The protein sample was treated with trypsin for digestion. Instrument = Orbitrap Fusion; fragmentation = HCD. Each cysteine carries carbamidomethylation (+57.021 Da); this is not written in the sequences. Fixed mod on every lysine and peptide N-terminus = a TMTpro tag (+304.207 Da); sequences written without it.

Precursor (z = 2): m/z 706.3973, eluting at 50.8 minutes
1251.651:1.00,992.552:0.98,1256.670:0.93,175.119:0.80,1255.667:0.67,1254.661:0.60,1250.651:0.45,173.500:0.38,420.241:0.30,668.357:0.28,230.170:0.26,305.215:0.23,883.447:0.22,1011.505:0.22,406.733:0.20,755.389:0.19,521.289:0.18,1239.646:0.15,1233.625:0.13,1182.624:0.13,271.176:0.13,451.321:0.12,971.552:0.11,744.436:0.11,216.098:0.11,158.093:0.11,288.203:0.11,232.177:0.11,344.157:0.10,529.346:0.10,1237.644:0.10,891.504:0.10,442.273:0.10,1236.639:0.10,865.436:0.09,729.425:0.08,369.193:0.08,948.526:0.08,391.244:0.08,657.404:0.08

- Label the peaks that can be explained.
  175.119  y1 +R
288.203  y2 +L
529.346  y4 +QI
657.404  y5 +Q
744.436  y6 +S
891.504  y7 +F
992.552  y8 +T
420.241  b1 +D
521.289  b2 +T
668.357  b3 +F
755.389  b4 +S
883.447  b5 +Q
1011.505  b6 +Q
158.093  y1-NH3
271.176  y2-NH3
865.436  b5-H2O
344.157  internal SQQ
305.215  tag ion

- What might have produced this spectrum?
  1. DTFSQQILR (prob. 99%)

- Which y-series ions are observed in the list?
  y1, y2, y4, y5, y6, y7 and y8.

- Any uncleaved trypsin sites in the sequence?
  None present.